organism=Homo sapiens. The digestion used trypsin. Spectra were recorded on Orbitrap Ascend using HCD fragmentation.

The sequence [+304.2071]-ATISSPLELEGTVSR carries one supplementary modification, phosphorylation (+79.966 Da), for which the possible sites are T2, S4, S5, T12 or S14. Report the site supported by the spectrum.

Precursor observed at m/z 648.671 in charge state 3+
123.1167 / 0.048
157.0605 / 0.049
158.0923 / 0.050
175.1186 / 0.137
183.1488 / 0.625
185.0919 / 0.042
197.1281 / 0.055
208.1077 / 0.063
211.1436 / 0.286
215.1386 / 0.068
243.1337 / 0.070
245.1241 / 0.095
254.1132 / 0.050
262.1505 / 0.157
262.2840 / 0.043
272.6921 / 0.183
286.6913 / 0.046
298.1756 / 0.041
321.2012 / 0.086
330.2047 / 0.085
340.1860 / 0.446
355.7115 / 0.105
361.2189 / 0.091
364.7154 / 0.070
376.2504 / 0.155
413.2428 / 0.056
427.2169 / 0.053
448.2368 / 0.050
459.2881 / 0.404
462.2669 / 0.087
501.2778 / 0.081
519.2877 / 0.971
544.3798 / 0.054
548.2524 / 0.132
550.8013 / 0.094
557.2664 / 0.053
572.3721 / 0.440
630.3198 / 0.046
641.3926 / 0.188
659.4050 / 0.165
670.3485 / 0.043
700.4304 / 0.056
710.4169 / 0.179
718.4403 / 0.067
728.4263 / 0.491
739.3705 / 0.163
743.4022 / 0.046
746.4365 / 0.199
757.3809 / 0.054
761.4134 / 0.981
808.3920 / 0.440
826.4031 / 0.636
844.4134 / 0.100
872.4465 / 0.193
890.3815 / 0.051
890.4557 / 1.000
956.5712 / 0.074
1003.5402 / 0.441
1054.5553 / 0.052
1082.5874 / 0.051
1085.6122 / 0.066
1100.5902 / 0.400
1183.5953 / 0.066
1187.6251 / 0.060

b2+ at 557.2664 and b3+ at 670.3485: consistent with T2, not with S4. T2 accounts for b2+ at 557.2664, b4+ at 757.3809 and y11+ at 1187.6251, which S5 cannot do. Judged by y5+ at 519.2877, y7+ at 761.4134 and y8+ at 890.4557, the fit is to T2 and not to T12. The site is T2, and the peptide is written [+304.2071]-AT[+79.9663]ISSPLELEGTVSR.

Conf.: very high
Assignments: 175.12 -> y1+ +R, 262.15 -> y2+ +S, 361.22 -> y3+ +V, 462.27 -> y4+ +T, 519.29 -> y5+ +G, 761.41 -> y7+ +LE, 890.46 -> y8+ +E, 1003.54 -> y9+ +L, 1100.59 -> y10+ +P, 550.80 -> y10++, 1187.63 -> y11+ +S, 376.25 -> b1+ +[+304.2071]-A, 557.27 -> b2+ +T[+79.9663], 670.35 -> b3+ +I, 757.38 -> b4+ +S, 844.41 -> b5+ +S, 1054.56 -> b7+ +PL, 1183.60 -> b8+ +E, 158.09 -> y1-NH3+, 245.12 -> y2-NH3+, 501.28 -> y5-H2O+, 630.32 -> y6-H2O+, 743.40 -> y7-H2O+, 872.45 -> y8-H2O+, 1082.59 -> y10-H2O+, 459.29 -> b2-H3PO4+, 572.37 -> b3-H3PO4+, 659.41 -> b4-H3PO4+, 739.37 -> b4-H2O+, 746.44 -> b5-H3PO4+, 826.40 -> b5-H2O+, 956.57 -> b7-H3PO4+, 1085.61 -> b8-H3PO4+, 183.15 -> int. PL-CO, 185.09 -> int. SP, 211.14 -> int. PL, 215.14 -> int. LE-CO, 243.13 -> int. LE, 298.18 -> int. SPL, 340.19 -> int. PLE, 427.22 -> int. SPLE